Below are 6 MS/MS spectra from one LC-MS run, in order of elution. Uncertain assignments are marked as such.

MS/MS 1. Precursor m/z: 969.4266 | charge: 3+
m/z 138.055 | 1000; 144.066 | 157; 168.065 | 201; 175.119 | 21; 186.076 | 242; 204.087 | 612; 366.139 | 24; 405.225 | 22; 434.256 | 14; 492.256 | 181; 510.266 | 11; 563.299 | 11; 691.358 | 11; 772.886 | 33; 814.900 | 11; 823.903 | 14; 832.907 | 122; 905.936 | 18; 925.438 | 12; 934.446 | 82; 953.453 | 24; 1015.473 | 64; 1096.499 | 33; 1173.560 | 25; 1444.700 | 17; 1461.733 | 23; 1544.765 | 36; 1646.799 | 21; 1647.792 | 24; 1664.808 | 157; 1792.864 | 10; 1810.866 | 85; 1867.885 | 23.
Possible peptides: {"[+304.2071]-EEQFN[+1444.5339]STFR": "very likely"}
Molecular formula: C114[13C]7H189N19[15N]2O60
Mass error: +0.7 ppm
Species: Homo sapiens
Precursor neutral mass: 2905.258 Da
Residues the ladder does not order: F4-N5, S6-F8
Ions assigned:
m/z 138.055 | 1000 [HexNAc fragment oxonium]; 144.066 | 157 [HexNAc fragment oxonium]; 168.065 | 201 [HexNAc-2H2O oxonium]; 175.119 | 21 [y1]; 186.076 | 242 [HexNAc-H2O oxonium]; 204.087 | 612 [HexNAc oxonium]; 366.139 | 24 [HexHexNAc oxonium]; 405.225 | 22 [y3-18]; 434.256 | 14 [b1]; 492.256 | 181 [y4-18]; 510.266 | 11 [y4]; 563.299 | 11 [b2]; 691.358 | 11 [b3]; 772.886 | 33 [n/a]; 814.900 | 11 [n/a]; 823.903 | 14 [n/a]; 832.907 | 122 [Y1^2]; 905.936 | 18 [Y1+Fuc^2]; 925.438 | 12 [n/a]; 934.446 | 82 [n/a]; 953.453 | 24 [n/a]; 1015.473 | 64 [Y3^2]; 1096.499 | 33 [Y4^2]; 1173.560 | 25 [n/a]; 1444.700 | 17 [n/a]; 1461.733 | 23 [Y0]; 1544.765 | 36 [n/a]; 1646.799 | 21 [n/a]; 1647.792 | 24 [n/a]; 1664.808 | 157 [Y1]; 1792.864 | 10 [n/a]; 1810.866 | 85 [Y1+Fuc]; 1867.885 | 23 [Y2].

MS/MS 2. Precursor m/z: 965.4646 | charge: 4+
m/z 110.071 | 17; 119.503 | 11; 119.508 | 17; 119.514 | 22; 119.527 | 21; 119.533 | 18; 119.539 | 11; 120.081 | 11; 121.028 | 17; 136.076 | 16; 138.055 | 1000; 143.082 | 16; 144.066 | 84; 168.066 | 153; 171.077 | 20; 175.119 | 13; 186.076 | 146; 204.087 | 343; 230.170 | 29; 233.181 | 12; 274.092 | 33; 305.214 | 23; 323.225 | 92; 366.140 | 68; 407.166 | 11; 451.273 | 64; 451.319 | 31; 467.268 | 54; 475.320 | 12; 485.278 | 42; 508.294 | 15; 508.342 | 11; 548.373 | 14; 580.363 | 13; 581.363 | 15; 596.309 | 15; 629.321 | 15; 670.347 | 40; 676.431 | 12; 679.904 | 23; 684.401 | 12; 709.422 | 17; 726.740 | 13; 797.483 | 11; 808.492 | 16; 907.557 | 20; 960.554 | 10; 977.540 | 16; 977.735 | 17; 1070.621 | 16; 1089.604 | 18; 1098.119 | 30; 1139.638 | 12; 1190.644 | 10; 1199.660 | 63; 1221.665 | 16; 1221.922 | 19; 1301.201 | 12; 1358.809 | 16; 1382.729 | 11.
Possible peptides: {"[+304.2071]-LEHLYLNN[+1663.6082]NSIEK[+304.2071]": "very likely"}
Molecular formula: C150[13C]14H266N26[15N]4O74
Mass error: -0.8 ppm
Species: Homo sapiens
Precursor neutral mass: 3857.829 Da
Residues the ladder does not order: L1-H3, L6-I11
Ions assigned:
m/z 110.071 | 17 [H immonium]; 119.503 | 11 [n/a]; 119.508 | 17 [n/a]; 119.514 | 22 [n/a]; 119.527 | 21 [n/a]; 119.533 | 18 [n/a]; 119.539 | 11 [n/a]; 120.081 | 11 [n/a]; 121.028 | 17 [n/a]; 136.076 | 16 [Y immonium]; 138.055 | 1000 [HexNAc fragment oxonium]; 143.082 | 16 [n/a]; 144.066 | 84 [HexNAc fragment oxonium]; 168.066 | 153 [HexNAc-2H2O oxonium]; 171.077 | 20 [n/a]; 175.119 | 13 [n/a]; 186.076 | 146 [HexNAc-H2O oxonium]; 204.087 | 343 [HexNAc oxonium]; 230.170 | 29 [n/a]; 233.181 | 12 [n/a]; 274.092 | 33 [n/a]; 305.214 | 23 [cleaved tag]; 323.225 | 92 [n/a]; 366.140 | 68 [HexHexNAc oxonium]; 407.166 | 11 [n/a]; 451.273 | 64 [n/a]; 451.319 | 31 [y1]; 467.268 | 54 [n/a]; 475.320 | 12 [n/a]; 485.278 | 42 [n/a]; 508.294 | 15 [n/a]; 508.342 | 11 [n/a]; 548.373 | 14 [n/a]; 580.363 | 13 [y2]; 581.363 | 15 [n/a]; 596.309 | 15 [n/a]; 629.321 | 15 [n/a]; 670.347 | 40 [n/a]; 676.431 | 12 [n/a]; 679.904 | 23 [n/a]; 684.401 | 12 [b3]; 709.422 | 17 [n/a]; 726.740 | 13 [n/a]; 797.483 | 11 [b4]; 808.492 | 16 [n/a]; 907.557 | 20 [n/a]; 960.554 | 10 [b5]; 977.540 | 16 [n/a]; 977.735 | 17 [n/a]; 1070.621 | 16 [n/a]; 1089.604 | 18 [n/a]; 1098.119 | 30 [Y0^2]; 1139.638 | 12 [n/a]; 1190.644 | 10 [n/a]; 1199.660 | 63 [Y1^2]; 1221.665 | 16 [n/a]; 1221.922 | 19 [n/a]; 1301.201 | 12 [Y2^2]; 1358.809 | 16 [n/a]; 1382.729 | 11 [n/a].

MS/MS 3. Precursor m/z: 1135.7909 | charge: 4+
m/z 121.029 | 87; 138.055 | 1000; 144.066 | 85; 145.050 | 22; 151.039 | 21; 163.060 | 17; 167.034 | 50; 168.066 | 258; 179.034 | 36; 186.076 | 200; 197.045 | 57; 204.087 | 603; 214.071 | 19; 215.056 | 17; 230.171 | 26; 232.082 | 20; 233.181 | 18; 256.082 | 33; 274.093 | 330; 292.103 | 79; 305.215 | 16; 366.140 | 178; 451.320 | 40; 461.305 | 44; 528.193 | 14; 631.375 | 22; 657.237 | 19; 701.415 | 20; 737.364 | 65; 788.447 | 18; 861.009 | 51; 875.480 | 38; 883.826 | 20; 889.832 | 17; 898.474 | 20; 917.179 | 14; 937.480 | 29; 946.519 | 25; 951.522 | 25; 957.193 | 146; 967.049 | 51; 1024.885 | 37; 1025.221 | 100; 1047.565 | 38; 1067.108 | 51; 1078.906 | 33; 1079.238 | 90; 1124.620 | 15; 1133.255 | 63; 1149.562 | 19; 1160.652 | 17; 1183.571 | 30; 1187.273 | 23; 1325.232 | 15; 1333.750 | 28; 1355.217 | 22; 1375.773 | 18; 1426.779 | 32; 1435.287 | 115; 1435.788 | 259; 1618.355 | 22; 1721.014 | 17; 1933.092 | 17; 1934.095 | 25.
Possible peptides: no reliable match
Precursor neutral mass: 4539.134 Da

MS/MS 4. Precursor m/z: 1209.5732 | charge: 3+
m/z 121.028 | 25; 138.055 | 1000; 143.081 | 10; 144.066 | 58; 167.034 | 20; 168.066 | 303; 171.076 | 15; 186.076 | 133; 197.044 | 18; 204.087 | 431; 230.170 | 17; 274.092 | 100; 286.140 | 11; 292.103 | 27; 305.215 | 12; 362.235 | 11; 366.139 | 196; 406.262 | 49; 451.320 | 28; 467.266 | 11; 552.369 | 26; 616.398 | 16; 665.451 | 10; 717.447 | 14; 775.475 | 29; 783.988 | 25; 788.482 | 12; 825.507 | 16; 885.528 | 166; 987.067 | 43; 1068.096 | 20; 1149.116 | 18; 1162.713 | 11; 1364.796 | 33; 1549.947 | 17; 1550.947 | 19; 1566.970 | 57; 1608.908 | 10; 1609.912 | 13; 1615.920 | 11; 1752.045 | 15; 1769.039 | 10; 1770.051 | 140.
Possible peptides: {"[+304.2071]-TPLTANITK[+304.2071] with an N-glycan of about 2060 Da, composition not settled": "very likely"}
Precursor neutral mass: 3625.698 Da
Ions assigned:
m/z 121.028 | 25 [n/a]; 138.055 | 1000 [HexNAc fragment oxonium]; 143.081 | 10 [n/a]; 144.066 | 58 [HexNAc fragment oxonium]; 167.034 | 20 [n/a]; 168.066 | 303 [HexNAc-2H2O oxonium]; 171.076 | 15 [n/a]; 186.076 | 133 [HexNAc-H2O oxonium]; 197.044 | 18 [n/a]; 204.087 | 431 [HexNAc oxonium]; 230.170 | 17 [n/a]; 274.092 | 100 [NeuAc-H2O oxonium]; 286.140 | 11 [n/a]; 292.103 | 27 [NeuAc oxonium]; 305.215 | 12 [cleaved tag]; 362.235 | 11 [n/a]; 366.139 | 196 [HexHexNAc oxonium]; 406.262 | 49 [b1]; 451.320 | 28 [y1]; 467.266 | 11 [n/a]; 552.369 | 26 [y2]; 616.398 | 16 [b3]; 665.451 | 10 [y3]; 717.447 | 14 [b4]; 775.475 | 29 [n/a]; 783.988 | 25 [Y0^2]; 788.482 | 12 [b5]; 825.507 | 16 [n/a]; 885.528 | 166 [Y1^2]; 987.067 | 43 [Y2^2]; 1068.096 | 20 [Y3^2]; 1149.116 | 18 [Y4^2]; 1162.713 | 11 [n/a]; 1364.796 | 33 [n/a]; 1549.947 | 17 [n/a]; 1550.947 | 19 [n/a]; 1566.970 | 57 [Y0]; 1608.908 | 10 [n/a]; 1609.912 | 13 [n/a]; 1615.920 | 11 [n/a]; 1752.045 | 15 [n/a]; 1769.039 | 10 [n/a]; 1770.051 | 140 [Y1].

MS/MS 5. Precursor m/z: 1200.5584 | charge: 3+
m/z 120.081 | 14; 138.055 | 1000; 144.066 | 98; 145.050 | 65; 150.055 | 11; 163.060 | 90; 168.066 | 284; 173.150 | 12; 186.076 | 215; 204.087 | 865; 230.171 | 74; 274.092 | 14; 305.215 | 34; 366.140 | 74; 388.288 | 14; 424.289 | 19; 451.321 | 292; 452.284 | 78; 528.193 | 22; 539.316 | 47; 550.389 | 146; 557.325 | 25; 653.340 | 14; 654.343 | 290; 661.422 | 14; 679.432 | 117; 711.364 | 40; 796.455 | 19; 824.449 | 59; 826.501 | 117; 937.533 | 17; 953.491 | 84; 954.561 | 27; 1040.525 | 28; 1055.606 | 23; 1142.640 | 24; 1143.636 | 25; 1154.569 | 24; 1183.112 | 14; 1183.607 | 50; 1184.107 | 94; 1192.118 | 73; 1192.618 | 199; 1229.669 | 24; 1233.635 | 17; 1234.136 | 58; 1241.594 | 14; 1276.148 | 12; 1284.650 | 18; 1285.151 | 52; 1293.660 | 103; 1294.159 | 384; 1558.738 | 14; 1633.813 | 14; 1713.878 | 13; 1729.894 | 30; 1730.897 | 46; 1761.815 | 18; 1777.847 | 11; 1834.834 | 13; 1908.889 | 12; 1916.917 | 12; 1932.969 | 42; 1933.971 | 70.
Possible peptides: {"[+304.2071]-FSDGLESN[+1216.4229]SSTQFEVK[+304.2071]": "very likely"}
Molecular formula: C138[13C]14H241N23[15N]4O71
Mass error: +2.9 ppm
Precursor neutral mass: 3598.653 Da
Residues the ladder does not order: none
Ions assigned:
m/z 120.081 | 14 [F immonium]; 138.055 | 1000 [HexNAc fragment oxonium]; 144.066 | 98 [HexNAc fragment oxonium]; 145.050 | 65 [n/a]; 150.055 | 11 [n/a]; 163.060 | 90 [n/a]; 168.066 | 284 [HexNAc-2H2O oxonium]; 173.150 | 12 [n/a]; 186.076 | 215 [HexNAc-H2O oxonium]; 204.087 | 865 [HexNAc oxonium]; 230.171 | 74 [n/a]; 274.092 | 14 [n/a]; 305.215 | 34 [cleaved tag]; 366.140 | 74 [HexHexNAc oxonium]; 388.288 | 14 [n/a]; 424.289 | 19 [a1]; 451.321 | 292 [y1]; 452.284 | 78 [b1]; 528.193 | 22 [Hex2HexNAc oxonium]; 539.316 | 47 [b2]; 550.389 | 146 [y2]; 557.325 | 25 [n/a]; 653.340 | 14 [n/a]; 654.343 | 290 [b3]; 661.422 | 14 [y3-18]; 679.432 | 117 [y3]; 711.364 | 40 [b4]; 796.455 | 19 [a5]; 824.449 | 59 [b5]; 826.501 | 117 [y4]; 937.533 | 17 [y5-17]; 953.491 | 84 [b6]; 954.561 | 27 [y5]; 1040.525 | 28 [b7]; 1055.606 | 23 [y6]; 1142.640 | 24 [y7]; 1143.636 | 25 [y7 13C]; 1154.569 | 24 [b8]; 1183.112 | 14 [n/a]; 1183.607 | 50 [n/a]; 1184.107 | 94 [n/a]; 1192.118 | 73 [Y0^2]; 1192.618 | 199 [Y0^2 13C]; 1229.669 | 24 [y8]; 1233.635 | 17 [n/a]; 1234.136 | 58 [n/a]; 1241.594 | 14 [b9]; 1276.148 | 12 [n/a]; 1284.650 | 18 [n/a]; 1285.151 | 52 [n/a]; 1293.660 | 103 [Y1^2]; 1294.159 | 384 [n/a]; 1558.738 | 14 [n/a]; 1633.813 | 14 [n/a]; 1713.878 | 13 [n/a]; 1729.894 | 30 [y13]; 1730.897 | 46 [y13 13C]; 1761.815 | 18 [n/a]; 1777.847 | 11 [n/a]; 1834.834 | 13 [n/a]; 1908.889 | 12 [n/a]; 1916.917 | 12 [n/a]; 1932.969 | 42 [n/a]; 1933.971 | 70 [n/a].

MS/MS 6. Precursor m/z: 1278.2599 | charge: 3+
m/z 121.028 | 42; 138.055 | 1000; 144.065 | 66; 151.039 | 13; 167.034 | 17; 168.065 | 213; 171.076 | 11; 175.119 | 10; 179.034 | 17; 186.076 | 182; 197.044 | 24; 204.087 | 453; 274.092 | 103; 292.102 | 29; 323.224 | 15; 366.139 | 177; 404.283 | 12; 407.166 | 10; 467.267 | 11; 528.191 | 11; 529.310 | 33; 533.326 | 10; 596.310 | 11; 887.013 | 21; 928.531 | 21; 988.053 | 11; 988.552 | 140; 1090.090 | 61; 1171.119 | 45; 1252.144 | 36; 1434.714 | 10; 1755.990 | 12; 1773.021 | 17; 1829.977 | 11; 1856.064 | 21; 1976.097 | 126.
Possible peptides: {"[+304.2071]-VEAAQNLTLPGSLR carrying about 2060 Da of N-glycan of unsettled composition": "very likely"}
Precursor neutral mass: 3831.758 Da
Ions assigned:
m/z 121.028 | 42 [n/a]; 138.055 | 1000 [HexNAc fragment oxonium]; 144.065 | 66 [HexNAc fragment oxonium]; 151.039 | 13 [n/a]; 167.034 | 17 [n/a]; 168.065 | 213 [HexNAc-2H2O oxonium]; 171.076 | 11 [n/a]; 175.119 | 10 [y1]; 179.034 | 17 [n/a]; 186.076 | 182 [HexNAc-H2O oxonium]; 197.044 | 24 [n/a]; 204.087 | 453 [HexNAc oxonium]; 274.092 | 103 [NeuAc-H2O oxonium]; 292.102 | 29 [NeuAc oxonium]; 323.224 | 15 [n/a]; 366.139 | 177 [HexHexNAc oxonium]; 404.283 | 12 [b1]; 407.166 | 10 [n/a]; 467.267 | 11 [n/a]; 528.191 | 11 [Hex2HexNAc oxonium]; 529.310 | 33 [y5]; 533.326 | 10 [b2]; 596.310 | 11 [n/a]; 887.013 | 21 [Y0^2]; 928.531 | 21 [n/a]; 988.053 | 11 [n/a]; 988.552 | 140 [Y1^2]; 1090.090 | 61 [Y2^2]; 1171.119 | 45 [Y3^2]; 1252.144 | 36 [Y4^2]; 1434.714 | 10 [n/a]; 1755.990 | 12 [n/a]; 1773.021 | 17 [Y0]; 1829.977 | 11 [n/a]; 1856.064 | 21 [n/a]; 1976.097 | 126 [Y1].

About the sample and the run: Sampled organism(s): Homo sapiens. Guanidine HCl extracts of valve leaflets; reduction, alkylation, trypsin/LysC digestion, C18 cleanup, TMTpro 16plex labelling, HILIC-Z glycopeptide enrichment into 16 fractions; nanoLC C18 on Orbitrap Ascend with HCD-alt-EThcD. The sample: material: aortic valve leaflet; extract: guanidine HCl extract, glycopeptide enriched (HILIC-Z); multiplexed groups: control valve, noncalcified and calcified regions of diseased valve, pooled reference. The proteins underwent trypsin digestion. Acquired on Orbitrap Ascend with HCD.